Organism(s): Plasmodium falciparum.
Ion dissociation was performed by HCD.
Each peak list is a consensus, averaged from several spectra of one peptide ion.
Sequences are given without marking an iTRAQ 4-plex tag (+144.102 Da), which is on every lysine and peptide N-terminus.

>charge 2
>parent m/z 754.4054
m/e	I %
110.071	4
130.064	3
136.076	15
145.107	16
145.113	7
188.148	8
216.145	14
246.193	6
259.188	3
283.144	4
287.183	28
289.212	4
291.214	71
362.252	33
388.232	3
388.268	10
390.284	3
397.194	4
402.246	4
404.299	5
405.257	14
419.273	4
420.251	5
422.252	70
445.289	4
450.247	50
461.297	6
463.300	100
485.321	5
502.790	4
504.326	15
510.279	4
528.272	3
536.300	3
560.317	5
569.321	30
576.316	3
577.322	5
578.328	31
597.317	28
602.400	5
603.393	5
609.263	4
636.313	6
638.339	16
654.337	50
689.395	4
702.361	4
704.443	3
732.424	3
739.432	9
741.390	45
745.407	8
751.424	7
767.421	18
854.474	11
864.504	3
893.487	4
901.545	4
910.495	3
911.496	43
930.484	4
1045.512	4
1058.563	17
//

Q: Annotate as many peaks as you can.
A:
ion	m/z
y3	463.300
y1	291.214
a3	422.252
b3	450.247
b5	654.337
y5	741.390
y7	911.496
y2	362.252
y4	578.328
a4	569.321
b4	597.317
b2	287.183
b6	767.421
y8	1058.563
cleaved tag	145.107
immonium Y	136.076
b1	216.145
y6	854.474
a6	739.432
parent-H2O²⁺	745.407
y4-H2O	560.317
y7-H2O	893.487
y3-H2O	445.289
b7	930.484
b8	1045.512
a2	259.188

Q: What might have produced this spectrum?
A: AAYFGIYDTAK (confidence 99%)

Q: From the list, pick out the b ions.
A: b1, b2, b3, b4, b5, b6, b7 and b8.

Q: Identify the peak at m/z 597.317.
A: The peak at m/z 597.317 is b4: the first 4 residues (AAYF), charge 1+.

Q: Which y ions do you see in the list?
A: y1, y2, y3, y4, y5, y6, y7 and y8.